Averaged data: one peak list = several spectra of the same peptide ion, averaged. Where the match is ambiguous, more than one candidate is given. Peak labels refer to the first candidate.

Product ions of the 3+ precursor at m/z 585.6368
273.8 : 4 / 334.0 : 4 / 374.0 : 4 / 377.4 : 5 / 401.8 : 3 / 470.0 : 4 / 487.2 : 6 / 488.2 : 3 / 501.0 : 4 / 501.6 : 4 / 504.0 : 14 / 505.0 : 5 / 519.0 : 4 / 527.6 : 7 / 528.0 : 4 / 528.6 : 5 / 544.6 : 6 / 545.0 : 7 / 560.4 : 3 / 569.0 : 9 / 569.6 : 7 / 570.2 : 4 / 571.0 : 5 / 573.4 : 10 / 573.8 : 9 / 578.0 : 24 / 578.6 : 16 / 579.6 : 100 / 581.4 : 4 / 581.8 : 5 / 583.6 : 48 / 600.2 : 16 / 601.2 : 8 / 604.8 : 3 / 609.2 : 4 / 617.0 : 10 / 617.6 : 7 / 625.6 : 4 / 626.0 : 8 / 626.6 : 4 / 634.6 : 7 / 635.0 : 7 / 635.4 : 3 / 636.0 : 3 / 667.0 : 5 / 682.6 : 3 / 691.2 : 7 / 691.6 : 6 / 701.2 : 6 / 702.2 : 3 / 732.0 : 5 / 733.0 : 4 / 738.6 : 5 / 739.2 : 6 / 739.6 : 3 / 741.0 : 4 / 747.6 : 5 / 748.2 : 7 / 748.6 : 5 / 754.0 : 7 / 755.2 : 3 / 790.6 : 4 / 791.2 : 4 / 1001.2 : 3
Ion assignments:
374.0	b3
487.2	b4
504.0	y4
505.0	y4 13C
569.0	y10-18^2+
578.0	y10^2+
579.6	precursor-18^3+
600.2	b5
601.2	b5 13C
617.0	b11-18^2+
667.0	y5
691.2	y12^2+
701.2	b6
702.2	b6 13C
First choice: FLIIITDGQSYDDVR 99%
Share of listed intensity explained: 42% | Bonds covered: 6 of 14 | Order not fixed by the main ion series: F1-I3, D7-S10, D12-R15

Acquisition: Organism: Danio rerio. Fragmentation by CID. MS2 resolution: low (0.5 m/z tolerance).